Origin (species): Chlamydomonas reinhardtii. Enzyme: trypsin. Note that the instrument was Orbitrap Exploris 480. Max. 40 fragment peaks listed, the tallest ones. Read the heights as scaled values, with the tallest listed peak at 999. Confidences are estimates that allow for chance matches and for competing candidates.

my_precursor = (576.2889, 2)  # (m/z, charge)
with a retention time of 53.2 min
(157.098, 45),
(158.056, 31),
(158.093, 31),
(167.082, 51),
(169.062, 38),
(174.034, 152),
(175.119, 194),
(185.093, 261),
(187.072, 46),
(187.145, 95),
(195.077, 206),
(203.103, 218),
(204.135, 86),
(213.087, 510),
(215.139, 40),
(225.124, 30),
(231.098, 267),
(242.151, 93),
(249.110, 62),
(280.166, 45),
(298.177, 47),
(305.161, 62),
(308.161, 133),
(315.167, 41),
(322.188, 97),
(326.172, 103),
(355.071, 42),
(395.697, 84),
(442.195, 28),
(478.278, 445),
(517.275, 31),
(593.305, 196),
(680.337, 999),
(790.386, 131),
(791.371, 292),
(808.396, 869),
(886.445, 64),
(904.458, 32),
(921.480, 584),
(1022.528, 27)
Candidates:
#1 (+42.01)-STLQSDGVFR, fairly high
Precursor error: +1.2 ppm | Explained intensity: 80% | Protein: Photosystem II CP47 reaction center protein (psbB, P37255) | Residues: 435-444 | Taxon: Chlamydomonas reinhardtii | Order not fixed by the main ion series: G7-V8
Assigned peaks:
ion	m/z
y1 +R	175.12
y2 +F	322.19
y4 +GV	478.28
y5 +D	593.31
y6 +S	680.34
y7 +Q	808.40
y8 +L	921.48
y9 +T	1022.53
b2 +(+42.01)-ST	231.10
y1-NH3	158.09
y2-NH3	305.16
y7-H2O	790.39
y7-NH3	791.37
y7-H2O++	395.70
y8-NH3	904.46
b2-H2O	213.09
b3-H2O	326.17
a2	203.10
int(GV)	157.10
int(TL-CO)	187.15
int(TL)	215.14
int(LQ)	242.15